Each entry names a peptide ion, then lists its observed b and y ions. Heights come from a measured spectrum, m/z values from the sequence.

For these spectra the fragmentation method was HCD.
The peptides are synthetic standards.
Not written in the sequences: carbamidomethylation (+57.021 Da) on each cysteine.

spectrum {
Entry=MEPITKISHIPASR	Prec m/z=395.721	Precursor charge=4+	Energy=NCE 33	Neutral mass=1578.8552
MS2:
(175.119,8%) <y1+>
(215.624,26%) <y4++>
(261.090,9%) <b2+>
(262.151,5%) <y2+>
(333.188,18%) <y3+>
(340.696,1%) <y6++>
(384.212,2%) <y7++>
(430.241,100%) <y4+>
(440.754,2%) <y8++>
(504.801,2%) <y9++>
(543.325,6%) <y5+>
(555.325,4%) <y10++>
(611.867,1%) <y11++>
(767.416,5%) <y7+>
(880.500,2%) <y8+>
}

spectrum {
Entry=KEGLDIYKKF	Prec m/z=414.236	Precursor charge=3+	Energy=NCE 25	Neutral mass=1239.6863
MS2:
(166.086,35%) <y1+>
(293.173,27%) <y4++>
(294.181,38%) <y2+>
(349.715,100%) <y5++>
(407.229,12%) <y6++>
(422.276,35%) <y3+>
(428.250,12%) <b4+>
(474.263,4%) <b8++>
(492.282,42%) <y8++>
(538.311,12%) <b9++>
(543.277,96%) <b5+>
(556.803,65%) <y9++>
(585.340,73%) <y4+>
(656.361,15%) <b6+>
(698.424,12%) <y5+>
(813.451,8%) <y6+>
(947.520,8%) <b8+>
}

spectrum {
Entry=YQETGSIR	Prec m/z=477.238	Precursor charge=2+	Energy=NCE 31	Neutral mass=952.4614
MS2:
(175.119,8%) <y1+>
(292.129,27%) <b2+>
(375.235,2%) <y3+>
(395.706,1%) <y7++>
(421.172,3%) <b3+>
(432.257,11%) <y4+>
(533.304,29%) <y5+>
(662.347,100%) <y6+>
(790.405,14%) <y7+>
}

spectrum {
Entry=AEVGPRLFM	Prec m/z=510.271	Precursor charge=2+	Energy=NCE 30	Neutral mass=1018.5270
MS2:
(150.058,20%) <y1+>
(201.087,81%) <b2+>
(297.127,7%) <y2+>
(300.155,6%) <b3+>
(332.186,7%) <y5++>
(357.177,3%) <b4+>
(360.697,2%) <y6++>
(410.231,14%) <y7++>
(610.331,4%) <b6+>
(663.365,31%) <y5+>
(720.386,100%) <y6+>
(723.415,8%) <b7+>
(819.455,85%) <y7+>
(870.483,13%) <b8+>
(948.497,2%) <y8+>
}

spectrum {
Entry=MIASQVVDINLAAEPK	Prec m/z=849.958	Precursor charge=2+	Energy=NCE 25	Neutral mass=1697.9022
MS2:
(147.113,12%) <y1+>
(244.166,33%) <y2+>
(245.132,29%) <b2+>
(316.169,25%) <b3+>
(373.208,9%) <y3+>
(403.201,11%) <b4+>
(444.245,11%) <y4+>
(515.282,12%) <y5+>
(531.260,12%) <b5+>
(628.366,5%) <y6+>
(630.328,34%) <b6+>
(727.896,4%) <y14++>
(729.396,8%) <b7+>
(742.409,18%) <y7+>
(784.438,9%) <y15++>
(844.423,9%) <b8+>
(855.493,18%) <y8+>
(957.507,5%) <b9+>
(970.520,51%) <y9+>
(1069.589,100%) <y10+>
(1168.657,62%) <y11+>
(1296.716,20%) <y12+>
(1383.748,19%) <y13+>
(1454.785,23%) <y14+>
}

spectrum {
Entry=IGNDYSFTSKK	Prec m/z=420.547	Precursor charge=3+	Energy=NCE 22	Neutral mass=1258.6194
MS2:
(147.113,2%) <y1+>
(171.113,4%) <b2+>
(232.147,1%) <y4++>
(305.682,3%) <y5++>
(349.198,2%) <y6++>
(362.240,3%) <y3+>
(400.183,4%) <b4+>
(430.729,4%) <y7++>
(463.287,9%) <y4+>
(488.243,4%) <y8++>
(545.264,16%) <y9++>
(563.246,2%) <b5+>
(573.775,100%) <y10++>
(610.356,6%) <y5+>
(650.278,1%) <b6+>
(697.388,7%) <y6+>
(860.451,3%) <y7+>
(975.478,2%) <y8+>
}

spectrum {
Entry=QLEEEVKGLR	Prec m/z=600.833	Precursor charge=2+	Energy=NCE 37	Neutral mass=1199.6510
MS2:
(175.119,32%) <y1+>
(242.150,12%) <b2+>
(286.698,2%) <y5++>
(288.203,6%) <y2+>
(345.224,55%) <y3+>
(351.219,2%) <y6++>
(371.193,4%) <b3+>
(415.740,7%) <y7++>
(473.319,56%) <y4+>
(480.261,7%) <y8++>
(536.803,6%) <y9++>
(572.388,54%) <y5+>
(701.430,48%) <y6+>
(830.473,58%) <y7+>
(959.516,100%) <y8+>
(1072.600,13%) <y9+>
}

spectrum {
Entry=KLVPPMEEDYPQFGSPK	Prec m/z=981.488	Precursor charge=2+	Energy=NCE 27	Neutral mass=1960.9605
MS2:
(242.186,1%) <b2+>
(244.166,6%) <y2+>
(341.255,16%) <b3+>
(388.219,1%) <y4+>
(438.307,2%) <b4+>
(535.287,1%) <y5+>
(760.399,3%) <y7+>
(762.837,3%) <y13++>
(811.364,100%) <y14++>
(860.898,5%) <y15++>
(923.462,5%) <y8+>
(1039.513,2%) <b9+>
(1202.576,1%) <b10+>
(1621.720,1%) <y14+>
}

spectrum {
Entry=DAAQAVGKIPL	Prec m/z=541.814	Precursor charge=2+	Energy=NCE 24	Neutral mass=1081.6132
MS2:
(187.071,6%) <b2+>
(229.155,100%) <y2+>
(258.108,7%) <b3+>
(342.239,4%) <y3+>
(371.198,2%) <b8++>
(386.167,7%) <b4+>
(413.263,5%) <y8++>
(448.782,3%) <y9++>
(457.204,11%) <b5+>
(470.334,2%) <y4+>
(476.267,2%) <b10++>
(527.355,14%) <y5+>
(556.273,9%) <b6+>
(613.294,2%) <b7+>
(626.424,10%) <y6+>
(697.461,12%) <y7+>
(741.389,6%) <b8+>
(825.519,3%) <y8+>
(854.473,62%) <b9+>
}

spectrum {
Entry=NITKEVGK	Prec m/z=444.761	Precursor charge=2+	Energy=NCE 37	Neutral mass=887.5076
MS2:
(147.113,55%) <y1+>
(204.134,45%) <y2+>
(228.134,15%) <b2+>
(303.203,51%) <y3+>
(331.198,7%) <y6++>
(387.740,9%) <y7++>
(432.245,35%) <y4+>
(560.340,21%) <y5+>
(661.388,100%) <y6+>
(774.472,6%) <y7+>
}